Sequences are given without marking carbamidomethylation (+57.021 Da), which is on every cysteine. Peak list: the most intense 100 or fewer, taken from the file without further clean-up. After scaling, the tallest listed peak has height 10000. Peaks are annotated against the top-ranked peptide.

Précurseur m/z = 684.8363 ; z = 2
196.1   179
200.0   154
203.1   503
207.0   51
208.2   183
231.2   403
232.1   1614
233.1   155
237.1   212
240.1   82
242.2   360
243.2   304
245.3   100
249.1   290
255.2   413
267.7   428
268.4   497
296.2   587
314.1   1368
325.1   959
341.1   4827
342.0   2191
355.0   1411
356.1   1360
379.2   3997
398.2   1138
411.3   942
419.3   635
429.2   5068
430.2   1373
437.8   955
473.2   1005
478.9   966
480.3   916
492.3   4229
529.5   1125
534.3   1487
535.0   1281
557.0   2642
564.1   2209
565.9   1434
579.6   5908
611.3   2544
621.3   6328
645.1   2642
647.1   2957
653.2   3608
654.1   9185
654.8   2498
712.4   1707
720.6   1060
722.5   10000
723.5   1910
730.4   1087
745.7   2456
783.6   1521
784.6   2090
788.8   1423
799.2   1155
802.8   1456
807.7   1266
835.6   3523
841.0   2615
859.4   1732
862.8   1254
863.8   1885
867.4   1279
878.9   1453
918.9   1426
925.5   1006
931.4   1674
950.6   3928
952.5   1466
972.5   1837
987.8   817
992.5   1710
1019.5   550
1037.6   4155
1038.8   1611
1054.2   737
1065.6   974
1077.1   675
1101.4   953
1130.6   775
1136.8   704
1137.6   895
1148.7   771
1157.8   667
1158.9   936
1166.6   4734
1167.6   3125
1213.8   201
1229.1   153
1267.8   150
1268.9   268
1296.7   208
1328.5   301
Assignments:
232.1	y2 +GR
379.2	y3 +F
492.3	y4 +L
621.3	y5 +E
722.5	y6 +T
835.6	y7 +L
950.6	y8 +D
1037.6	y9 +S
1166.6	y10 +E
203.1	b2 +TT
419.3	b4 +ES
534.3	b5 +D
1137.6	b10
1019.5	y9-H2O
1148.7	y10-H2O
314.1	b3-H2O
730.4	b7-H2O
859.4	b8-H2O
972.5	b9-H2O
723.5	y6 iso1
1038.8	y9 iso1
1167.6	y10 iso1
ID: TTESDLTELFGR, 99%
Modifications: none
Molecular formula: C58H93N15O23
Monoisotopic mass: 1367.6569 Da
Backbone bonds with an ion: 9 of 11
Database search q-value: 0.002
Specificity: one end was not made by the enzyme
Order not fixed by the main ion series: G11-R12

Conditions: Biological source: Arabidopsis thaliana. Protein cleavage by trypsin. Mass spectrometer: LTQ Orbitrap Velos. Fragment tolerance: 0.5 m/z.